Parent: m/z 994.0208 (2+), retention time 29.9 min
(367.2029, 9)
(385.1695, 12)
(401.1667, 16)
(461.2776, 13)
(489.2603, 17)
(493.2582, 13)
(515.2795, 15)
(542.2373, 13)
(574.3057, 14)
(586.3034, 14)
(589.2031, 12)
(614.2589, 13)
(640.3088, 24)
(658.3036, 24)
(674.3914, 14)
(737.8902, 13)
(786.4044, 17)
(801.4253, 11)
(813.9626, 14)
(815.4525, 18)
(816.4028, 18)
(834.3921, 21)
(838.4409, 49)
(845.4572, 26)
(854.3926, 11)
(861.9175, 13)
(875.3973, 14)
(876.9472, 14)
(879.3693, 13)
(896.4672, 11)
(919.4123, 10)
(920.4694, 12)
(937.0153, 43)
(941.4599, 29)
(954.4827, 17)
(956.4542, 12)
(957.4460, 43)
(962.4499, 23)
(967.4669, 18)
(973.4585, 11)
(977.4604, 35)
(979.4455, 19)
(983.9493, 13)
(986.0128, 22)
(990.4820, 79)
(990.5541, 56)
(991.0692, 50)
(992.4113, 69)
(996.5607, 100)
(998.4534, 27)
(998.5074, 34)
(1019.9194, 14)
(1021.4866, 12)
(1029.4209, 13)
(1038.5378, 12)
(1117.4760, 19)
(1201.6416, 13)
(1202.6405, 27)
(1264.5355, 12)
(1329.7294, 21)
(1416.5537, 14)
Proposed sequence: DGTSPTVKPAASVSGGVETVK
Probability: 60%
Precursor neutral mass: 1986.027 Da
Ion assignments: 1201.64 -> y13+; 1329.73 -> y14+; 813.96 -> y17++; 658.30 -> b7+; 786.40 -> b8+; 954.48 -> b10+

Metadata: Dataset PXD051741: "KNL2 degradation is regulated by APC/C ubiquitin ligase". Sample organism: Arabidopsis thaliana. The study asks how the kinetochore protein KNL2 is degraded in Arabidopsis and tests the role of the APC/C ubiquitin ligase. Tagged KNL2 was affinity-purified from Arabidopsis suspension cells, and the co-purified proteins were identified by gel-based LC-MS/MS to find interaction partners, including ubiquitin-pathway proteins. Conditions of this sample: extract: IgG bead affinity purification, in-gel tryptic digest. The protein sample was treated with trypsin for digestion. The experiment used maXis as its mass spectrometer.